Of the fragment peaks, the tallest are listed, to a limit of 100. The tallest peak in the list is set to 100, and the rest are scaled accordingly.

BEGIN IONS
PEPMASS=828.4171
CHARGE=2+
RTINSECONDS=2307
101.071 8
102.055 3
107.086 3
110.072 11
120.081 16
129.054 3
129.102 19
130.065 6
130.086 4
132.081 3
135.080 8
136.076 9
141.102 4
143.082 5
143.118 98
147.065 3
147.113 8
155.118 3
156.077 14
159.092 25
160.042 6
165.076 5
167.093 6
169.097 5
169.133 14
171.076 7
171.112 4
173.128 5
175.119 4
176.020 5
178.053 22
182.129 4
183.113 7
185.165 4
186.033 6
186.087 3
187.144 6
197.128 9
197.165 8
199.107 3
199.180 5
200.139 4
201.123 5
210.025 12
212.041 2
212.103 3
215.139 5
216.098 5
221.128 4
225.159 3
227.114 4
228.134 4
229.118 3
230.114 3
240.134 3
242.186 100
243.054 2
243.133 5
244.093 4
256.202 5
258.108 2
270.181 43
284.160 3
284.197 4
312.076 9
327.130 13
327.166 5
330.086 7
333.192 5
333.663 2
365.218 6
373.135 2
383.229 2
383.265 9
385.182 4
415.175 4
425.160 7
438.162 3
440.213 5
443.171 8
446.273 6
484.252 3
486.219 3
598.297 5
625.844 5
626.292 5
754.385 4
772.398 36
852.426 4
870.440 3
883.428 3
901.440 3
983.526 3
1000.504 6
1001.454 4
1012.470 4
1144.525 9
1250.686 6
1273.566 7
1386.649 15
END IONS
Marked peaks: 242.186 a2; 143.118 a1; 270.181 b2; 772.398 y7; 159.092 W immonium; 129.102 y1-H2O; 1386.649 y12; 327.130 PGGD internal; 383.265 b3; 1144.525 y10; 101.071 Q immonium; 147.113 y1; 1273.566 y11; 446.273 y3; 440.213 PGGDL internal; 333.192 y2; 243.133 LE internal; 215.139 LE-CO internal; 216.098 DQ-CO internal; 201.123 DL-CO internal; 626.292 PGGDLW internal; 1012.470 y9-NH3; 244.093 DQ internal; 130.086 y1-NH3; 171.112 b1; 754.385 y7-H2O; 102.055 E immonium; 230.114 QE-CO internal; 883.428 y8-H2O; 212.103 PGG internal; 901.440 y8; 486.219 LEDQ internal; 229.118 DL internal; 373.135 EDQ internal; 258.108 QE internal
Likeliest peptide: (+57.02)-LVLEDQEPGGDLWK
P(correct): 85%
Mods: carbamidomethylation on the N-terminus
Calculated monoisotopic mass: 1654.8203 Da
Precursor error: -0.4 ppm
Intensity explained: 56%
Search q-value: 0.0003
Observed mass: 1654.820 Da

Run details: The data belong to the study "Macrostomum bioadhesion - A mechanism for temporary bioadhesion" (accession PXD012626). organism=Macrostomum lignano. Experimental condition: strain: DV1; material: adhesive footprints. Proteolytic enzyme: trypsin. For these measurements the instrument was Q Exactive and fragmentation was done by HCD.